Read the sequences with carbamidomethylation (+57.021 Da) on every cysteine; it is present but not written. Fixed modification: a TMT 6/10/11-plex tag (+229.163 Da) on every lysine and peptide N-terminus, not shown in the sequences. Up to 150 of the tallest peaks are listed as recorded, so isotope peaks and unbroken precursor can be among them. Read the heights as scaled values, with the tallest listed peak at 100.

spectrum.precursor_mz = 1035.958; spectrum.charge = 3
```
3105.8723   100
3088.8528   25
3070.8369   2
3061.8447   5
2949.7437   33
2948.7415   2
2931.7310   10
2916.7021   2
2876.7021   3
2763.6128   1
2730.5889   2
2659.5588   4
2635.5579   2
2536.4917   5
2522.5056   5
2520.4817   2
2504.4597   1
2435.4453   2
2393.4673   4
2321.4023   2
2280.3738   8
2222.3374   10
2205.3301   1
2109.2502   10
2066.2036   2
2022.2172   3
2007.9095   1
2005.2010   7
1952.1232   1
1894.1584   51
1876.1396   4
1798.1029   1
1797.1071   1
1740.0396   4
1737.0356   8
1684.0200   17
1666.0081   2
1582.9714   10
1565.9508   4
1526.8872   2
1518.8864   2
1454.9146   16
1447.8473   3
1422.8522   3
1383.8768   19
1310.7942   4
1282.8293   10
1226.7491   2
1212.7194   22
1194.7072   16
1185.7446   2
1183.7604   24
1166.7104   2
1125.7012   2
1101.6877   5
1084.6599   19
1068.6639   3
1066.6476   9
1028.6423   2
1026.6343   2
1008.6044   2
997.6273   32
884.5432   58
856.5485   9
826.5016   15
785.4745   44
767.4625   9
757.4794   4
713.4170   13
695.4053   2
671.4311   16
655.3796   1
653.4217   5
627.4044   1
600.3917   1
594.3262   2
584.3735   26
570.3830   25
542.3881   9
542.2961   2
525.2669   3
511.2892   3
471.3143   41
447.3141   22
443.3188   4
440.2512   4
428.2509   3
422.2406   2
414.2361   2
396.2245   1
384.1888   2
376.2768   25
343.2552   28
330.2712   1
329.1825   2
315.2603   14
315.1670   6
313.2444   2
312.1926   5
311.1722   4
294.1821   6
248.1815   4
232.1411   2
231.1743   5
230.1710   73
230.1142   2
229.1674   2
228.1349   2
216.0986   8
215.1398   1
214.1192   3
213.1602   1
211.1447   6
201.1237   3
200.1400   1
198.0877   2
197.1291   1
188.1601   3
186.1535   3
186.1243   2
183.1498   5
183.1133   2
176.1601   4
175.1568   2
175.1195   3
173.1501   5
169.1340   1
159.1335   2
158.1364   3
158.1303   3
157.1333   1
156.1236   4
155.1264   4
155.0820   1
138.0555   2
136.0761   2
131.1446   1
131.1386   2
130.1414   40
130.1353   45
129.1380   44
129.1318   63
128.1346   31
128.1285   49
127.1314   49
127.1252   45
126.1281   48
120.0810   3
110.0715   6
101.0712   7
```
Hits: {"LQVTNVLSQPLTQATVKLEHAK": "99%"}
Modified residues: only the fixed ones; Formula: C131[13C]12H244N33[15N]3O39; Explained intensity: 87%; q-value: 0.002; Protein match: Dolichyl-diphosphooligosaccharide--protein glycosyltransferase subunit 2 (RPN2, P04844); Protein positions: 290-311; Taxon: Homo sapiens
Fragment matches:
* 376.2768 = y1
* 447.3141 = y2
* 584.3735 = y3
* 713.4170 = y4
* 826.5016 = y5
* 1183.7604 = y6
* 1282.8293 = y7
* 1383.8768 = y8
* 1454.9146 = y9
* 1582.9714 = y10
* 1684.0200 = y11
* 1797.1071 = y12
* 1894.1584 = y13
* 2022.2172 = y14
* 2109.2502 = y15
* 2222.3374 = y16
* 2321.4023 = y17
* 2435.4453 = y18
* 2536.4917 = y19
* 2635.5579 = y20
* 2763.6128 = y21
* 343.2552 = b1
* 471.3143 = b2
* 570.3830 = b3
* 671.4311 = b4
* 785.4745 = b5
* 884.5432 = b6
* 997.6273 = b7
* 1084.6599 = b8
* 1212.7194 = b9
* 1422.8522 = b11
* 2280.3738 = b17
* 2393.4673 = b18
* 2522.5056 = b19
* 2659.5588 = b20
* 2730.5889 = b21
* 695.4053 = y4-H2O
* 1565.9508 = y10-NH3
* 1666.0081 = y11-H2O
* 1876.1396 = y13-H2O
* 2005.2010 = y14-NH3
* 653.4217 = b4-H2O
* 767.4625 = b5-H2O
* 1066.6476 = b8-H2O
* 1194.7072 = b9-H2O
* 315.2603 = a1
* 443.3188 = a2
* 542.3881 = a3
* 757.4794 = a5
* 856.5485 = a6
* 3105.8723 = p
* 183.1133 = int. VT-H2O
* 183.1498 = int. PL-CO
* 186.1243 = int. NV-CO
* 197.1291 = int. LT-H2O
* 198.0877 = int. TN-H2O
* 200.1400 = int. QV-CO
* 201.1237 = int. VT
* 211.1447 = int. PL
* 213.1602 = int. VL
* 214.1192 = int. NV
* 215.1398 = int. LT
* 216.0986 = int. TN
* 228.1349 = int. QV
* 230.1142 = int. TQ
* 294.1821 = int. PLT-H2O
* 311.1722 = int. QVT-H2O
* 312.1926 = int. PLT
* 315.1670 = int. VTN
* 329.1825 = int. QVT
* 414.2361 = int. VTNV
* 428.2509 = int. TNVL
* 440.2512 = int. QPLT
* 511.2892 = int. PLTQA
* 600.3917 = int. KLE
* 101.0712 = immonium Q
* 110.0715 = immonium H
* 230.1710 = intact tag
* 126.1281 = tag reporter
* 127.1252 = tag reporter
* 127.1314 = tag reporter
* 128.1285 = tag reporter
* 128.1346 = tag reporter
* 129.1318 = tag reporter
* 129.1380 = tag reporter
* 130.1353 = tag reporter
* 130.1414 = tag reporter
* 131.1386 = tag reporter
* 131.1446 = tag reporter
* 231.1743 = intact tag M+1
* 1798.1029 = y12 M+1

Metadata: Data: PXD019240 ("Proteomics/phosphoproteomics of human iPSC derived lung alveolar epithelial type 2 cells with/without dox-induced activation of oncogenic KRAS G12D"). Species sampled: Homo sapiens. Experimental condition: strain: iPSC line with NKX2-1 GFP and SFTPC tdTomato reporters; material: iPSC-derived alveolar epithelial type 2 cells; genotype: doxycycline-inducible KRAS G12D in AAVS1; extract: whole proteome; tmt mix: doxycycline vs vehicle. Protein digestion was performed with trypsin. Measurements were performed with Q Exactive HF-X as the instrument. Fragments with a clear isotope pattern were recalculated as singly charged ions.